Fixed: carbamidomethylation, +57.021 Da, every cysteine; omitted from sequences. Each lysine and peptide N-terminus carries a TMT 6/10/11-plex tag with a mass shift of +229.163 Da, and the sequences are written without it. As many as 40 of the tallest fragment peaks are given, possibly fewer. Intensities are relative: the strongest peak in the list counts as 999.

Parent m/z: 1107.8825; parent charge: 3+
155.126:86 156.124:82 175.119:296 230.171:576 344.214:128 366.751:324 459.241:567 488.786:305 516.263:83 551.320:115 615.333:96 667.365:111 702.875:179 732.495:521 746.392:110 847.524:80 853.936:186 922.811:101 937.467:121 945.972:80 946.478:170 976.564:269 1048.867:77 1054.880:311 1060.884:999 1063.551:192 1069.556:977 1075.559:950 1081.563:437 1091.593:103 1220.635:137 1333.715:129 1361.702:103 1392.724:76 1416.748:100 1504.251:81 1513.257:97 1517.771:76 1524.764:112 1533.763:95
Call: NDGVKESSESTNTT[+79.9663]IEDEDTKVR
Match confidence: probable
Also possible: NDGVKESSESTNT[+79.9663]TIEDEDTKVR - unlikely
Formula: C125[13C]12H229N33[15N]3O56P
Theoretical neutral mass: 3320.6229 Da
Bonds covered: 15 of 22
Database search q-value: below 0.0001
Protein match: Calcium/calmodulin-dependent protein kinase type II subunit alpha (Camk2a, P11798)
Position in protein: 324-346
Precursor neutral mass: 3320.626 Da
Identified fragments under the best match: 175.119 y1, 732.495 y4, 366.751 y4++, 847.524 y5, 976.564 y6, 488.786 y6++, 1091.593 y7, 1220.635 y8, 1333.715 y9, 667.365 y9++, 344.214 b1, 459.241 b2, 516.263 b3, 615.333 b4, 551.320 b6++, 702.875 b9++, 746.392 b10++, 853.936 b12++, 1416.748 y10-H3PO4, 945.972 b14-H3PO4++, 230.171 intact tag, 946.478 b14-H3PO4++ isotope

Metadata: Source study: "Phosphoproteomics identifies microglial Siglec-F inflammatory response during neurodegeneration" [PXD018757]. Sample from Mus musculus. Conditions of this sample: method: TMT labelled, phosphopeptide enrichment, LC-MS/MS. Digestion enzyme: trypsin. Tandem mass spectra were obtained by HCD.